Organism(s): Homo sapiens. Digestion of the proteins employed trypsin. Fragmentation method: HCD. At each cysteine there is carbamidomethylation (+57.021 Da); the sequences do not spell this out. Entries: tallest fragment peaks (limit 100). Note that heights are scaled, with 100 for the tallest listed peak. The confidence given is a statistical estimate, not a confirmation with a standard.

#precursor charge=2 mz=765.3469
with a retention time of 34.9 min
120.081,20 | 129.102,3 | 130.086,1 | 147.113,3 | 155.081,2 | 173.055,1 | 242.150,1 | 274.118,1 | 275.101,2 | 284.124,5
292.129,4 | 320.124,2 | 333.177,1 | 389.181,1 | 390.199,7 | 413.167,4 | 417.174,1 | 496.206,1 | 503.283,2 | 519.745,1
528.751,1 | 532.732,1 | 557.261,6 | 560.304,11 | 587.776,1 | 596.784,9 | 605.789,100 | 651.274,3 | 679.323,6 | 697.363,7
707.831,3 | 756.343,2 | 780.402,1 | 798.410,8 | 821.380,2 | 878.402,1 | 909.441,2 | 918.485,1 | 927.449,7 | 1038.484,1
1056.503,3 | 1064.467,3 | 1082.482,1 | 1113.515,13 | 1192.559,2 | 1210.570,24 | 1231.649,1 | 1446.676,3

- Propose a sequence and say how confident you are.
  {"N[Deamidated]GFPGEETHGLGGEK": 0.99}

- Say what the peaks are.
  120.081 -> immonium F, 129.102 -> y1-H2O, 130.086 -> y1-NH3, 147.113 -> y1, 155.081 -> int(PG), 173.055 -> b2, 284.124 -> int(PGE), 292.129 -> a3, 320.124 -> b3, 333.177 -> y3, 389.181 -> a4, 390.199 -> y4, 413.167 -> int(PGEE), 417.174 -> b4, 503.283 -> y5, 519.745 -> y10-H2O^2, 528.751 -> y10^2, 557.261 -> y11^2, 560.304 -> y6, 596.784 -> y12-H2O^2, 605.789 -> y12^2, 651.274 -> int(PGEETH), 679.323 -> y13^2, 697.363 -> y7, 707.831 -> y14^2, 756.343 -> parent-H2O^2, 780.402 -> y8-H2O, 798.410 -> y8, 909.441 -> y9-H2O, 927.449 -> y9, 1038.484 -> y10-H2O, 1056.503 -> y10, 1113.515 -> y11, 1192.559 -> y12-H2O, 1210.570 -> y12

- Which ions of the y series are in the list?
  y1, y3, y4, y5, y6, y7, y8, y9, y10, y11, y12, y13 and y14.

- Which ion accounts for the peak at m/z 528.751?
  m/z 528.751, ion y10^2, the last 10 residues (EETHGLGGEK), charge 2+.

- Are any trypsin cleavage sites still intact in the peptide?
  Missed sites: 0.

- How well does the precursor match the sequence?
  The theoretical value, m/z 765.3470, yields a relative error of -0.1 ppm.